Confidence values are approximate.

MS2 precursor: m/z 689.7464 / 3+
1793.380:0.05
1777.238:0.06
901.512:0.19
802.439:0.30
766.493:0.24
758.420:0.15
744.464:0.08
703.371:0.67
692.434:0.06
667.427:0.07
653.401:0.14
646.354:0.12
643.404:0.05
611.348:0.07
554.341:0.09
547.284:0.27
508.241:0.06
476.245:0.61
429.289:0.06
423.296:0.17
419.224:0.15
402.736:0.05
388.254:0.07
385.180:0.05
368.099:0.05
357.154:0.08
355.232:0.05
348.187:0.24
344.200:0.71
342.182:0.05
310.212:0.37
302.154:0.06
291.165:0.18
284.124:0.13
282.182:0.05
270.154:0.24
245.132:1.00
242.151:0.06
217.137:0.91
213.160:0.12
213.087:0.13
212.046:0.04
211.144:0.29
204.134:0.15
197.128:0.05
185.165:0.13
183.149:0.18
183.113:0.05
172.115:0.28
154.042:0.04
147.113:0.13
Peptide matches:
#1 MIVIPIVISSLVVGVAGAGSGK, probability 0.99
Mods: none | Molecular formula: C94H167N23O26S | Calculated mass: 2066.2173 Da | Intensity explained: 76% | Bonds covered: 16 of 21 | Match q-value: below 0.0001 | Observed mass: 2066.217 Da | Order not fixed by the main ion series: M1-I2, I4-P5, I8-L11
Ions assigned:
* 147.113 = y1
* 183.149 = IP-CO internal
* 185.165 = IV-CO internal
* 204.134 = y2
* 211.144 = IP internal
* 213.160 = IV internal
* 217.137 = a2
* 245.132 = b2
* 291.165 = y3
* 310.212 = VIP internal
* 344.200 = b3
* 348.187 = y4
* 355.232 = VVGV internal
* 419.224 = y5
* 423.296 = IVIP internal
* 476.245 = y6
* 547.284 = y7
* 554.341 = b5
* 646.354 = y8
* 667.427 = b6
* 703.371 = y9
* 766.493 = b7
* 802.439 = y10
* 901.512 = y11

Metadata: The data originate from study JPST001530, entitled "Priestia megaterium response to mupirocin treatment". Derived from Priestia megaterium NBRC 15308 = ATCC 14581. Sample details: strain: NBRC 15308 (ATCC 14581). Digestion protease: trypsin. Data were collected on Q Exactive.